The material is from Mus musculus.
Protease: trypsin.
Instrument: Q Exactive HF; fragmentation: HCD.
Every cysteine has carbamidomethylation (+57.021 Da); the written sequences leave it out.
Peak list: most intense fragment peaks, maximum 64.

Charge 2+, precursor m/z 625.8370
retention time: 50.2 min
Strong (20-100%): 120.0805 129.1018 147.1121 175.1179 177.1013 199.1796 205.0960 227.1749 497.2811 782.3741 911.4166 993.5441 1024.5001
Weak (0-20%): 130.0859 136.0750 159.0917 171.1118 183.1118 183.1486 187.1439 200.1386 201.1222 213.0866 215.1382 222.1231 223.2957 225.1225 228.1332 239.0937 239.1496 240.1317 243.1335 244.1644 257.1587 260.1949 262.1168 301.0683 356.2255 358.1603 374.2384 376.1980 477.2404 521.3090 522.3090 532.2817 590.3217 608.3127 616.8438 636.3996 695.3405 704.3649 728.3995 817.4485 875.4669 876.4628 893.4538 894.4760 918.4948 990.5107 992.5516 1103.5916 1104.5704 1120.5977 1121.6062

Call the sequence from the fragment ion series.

The uncharged mass of the precursor at m/z 625.8370 (2+) is 1249.659 Da.

With water plus a proton (19.018) as the starting point, the y ladder from the C-terminus reads:
y1 175.1179: +156.1001 = R
y 532.2817: +357.1638 = residues left unassigned
y 695.3405: +163.0588 = Y
y 782.3741: +87.0336 = S
y 911.4166: +129.0425 = E
y 1024.5001: +113.0835 = L/I
MH+ - last y ion: 226.17 = perhaps L/I + L/I

So far the sequence reads <226.17>LESY<357.1638>R, with masses in place of the unread parts. I and L are not distinguished.

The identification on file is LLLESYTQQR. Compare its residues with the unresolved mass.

Gap 226.17 -> LL (226.168)
Gap 357.1638 -> TQQ (357.165)
The whole peptide comes to 1249.667 Da, against 1249.659 measured.

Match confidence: very strong, 99%
Fragment annotation: 199.18 is a2; 227.17 is b2; 911.42 is y7; 1024.50 is y8; 782.37 is y6; 175.12 is y1; 136.08 is immonium Y; 695.34 is y5; 532.28 is y4
Probable second peptide in the scan: GFETINITSNR, charge 2, m/z 626.32; its peaks: 205.10 is b2; 477.24 is y4; 590.32 is y5; 704.36 is y6; 817.45 is y7; 918.49 is y8